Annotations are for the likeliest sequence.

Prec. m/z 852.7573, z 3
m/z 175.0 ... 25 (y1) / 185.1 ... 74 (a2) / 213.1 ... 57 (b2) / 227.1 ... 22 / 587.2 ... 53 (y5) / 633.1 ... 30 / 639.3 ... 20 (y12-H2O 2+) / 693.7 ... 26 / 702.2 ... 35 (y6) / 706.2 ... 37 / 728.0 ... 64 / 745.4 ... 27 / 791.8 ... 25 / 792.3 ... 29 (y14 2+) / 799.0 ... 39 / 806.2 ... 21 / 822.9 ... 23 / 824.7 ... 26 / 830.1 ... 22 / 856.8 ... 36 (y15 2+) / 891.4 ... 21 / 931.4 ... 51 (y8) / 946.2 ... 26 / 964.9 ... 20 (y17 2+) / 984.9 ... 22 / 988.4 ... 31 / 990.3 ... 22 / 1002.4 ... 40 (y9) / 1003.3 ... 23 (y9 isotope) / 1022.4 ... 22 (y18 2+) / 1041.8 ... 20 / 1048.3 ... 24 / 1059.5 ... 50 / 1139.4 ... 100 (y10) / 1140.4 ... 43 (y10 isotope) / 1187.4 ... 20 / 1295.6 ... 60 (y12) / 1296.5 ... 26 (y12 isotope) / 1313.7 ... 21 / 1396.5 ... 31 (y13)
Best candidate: VILTSN[Deamidated]SEEWTGVHATQDALLDR (40%)
Measured neutral mass: 2555.250 Da

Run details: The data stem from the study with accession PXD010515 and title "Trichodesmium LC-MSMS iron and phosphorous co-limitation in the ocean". Organism: Trichodesmium erythraeum IMS101. Experimental condition: strain: IMS101. Protease for the digest: trypsin. Acquired on Orbitrap Fusion. Low-resolution MS/MS; allow 0.5 m/z on fragment masses.